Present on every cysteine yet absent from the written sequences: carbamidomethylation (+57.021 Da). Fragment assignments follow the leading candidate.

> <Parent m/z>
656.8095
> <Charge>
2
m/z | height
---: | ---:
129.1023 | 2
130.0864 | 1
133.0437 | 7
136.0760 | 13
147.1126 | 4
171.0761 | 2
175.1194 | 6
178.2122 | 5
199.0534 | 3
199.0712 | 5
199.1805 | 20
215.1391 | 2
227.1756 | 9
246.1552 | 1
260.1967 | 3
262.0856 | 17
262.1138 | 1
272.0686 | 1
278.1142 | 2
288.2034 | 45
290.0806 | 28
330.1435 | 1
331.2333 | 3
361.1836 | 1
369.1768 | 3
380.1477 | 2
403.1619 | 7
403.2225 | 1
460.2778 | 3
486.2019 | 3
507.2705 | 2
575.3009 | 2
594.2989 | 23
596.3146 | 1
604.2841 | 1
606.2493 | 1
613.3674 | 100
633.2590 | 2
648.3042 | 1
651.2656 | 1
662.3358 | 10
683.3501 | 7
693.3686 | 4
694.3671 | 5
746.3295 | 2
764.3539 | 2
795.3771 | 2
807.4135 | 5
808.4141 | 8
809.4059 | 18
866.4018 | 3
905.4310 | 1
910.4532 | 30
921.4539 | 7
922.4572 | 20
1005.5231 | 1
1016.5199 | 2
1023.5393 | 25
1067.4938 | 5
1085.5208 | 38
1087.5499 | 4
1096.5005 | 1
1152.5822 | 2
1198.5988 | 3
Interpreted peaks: y1 147.1126 | y2 260.1967 | y3 331.2333 | y4 460.2778 | y5 575.3009 | y6 662.3358 | y7 809.4059 | y8 910.4532 | y9 1023.5393 | y10 1152.5822 | b2 290.0806 | b3 403.1619 | y1-H2O 129.1023 | y1-NH3 130.0864 | y9-H2O 1005.5231 | b2-H2O 272.0686 | b4-H2O 486.2019 | a1 133.0437 | a2 262.0856 | p-NH3 2+ 648.3042
Match: CELTFSDEALK
Probability correct: 99%
Lower-ranked matches: none close
Mods: only the fixed ones
Calculated monoisotopic mass: 1311.6017 Da
Precursor error: +2.1 ppm
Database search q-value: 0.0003
Neutral mass: 1311.604 Da
Residues the ladder does not order: none

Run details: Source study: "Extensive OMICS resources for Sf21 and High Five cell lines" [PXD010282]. Species in the dataset: Spodoptera frugiperda and Trichoplusia ni. Experimental condition: strain: High Five; material: cells; extract: tryptic peptides, high pH reversed-phase prefractionated; method: MaxQuant Andromeda peak list, HCD FTMS. The enzyme used for digestion was trypsin. Fragment m/z values are singly charged equivalents where a charge could be assigned, and as recorded otherwise.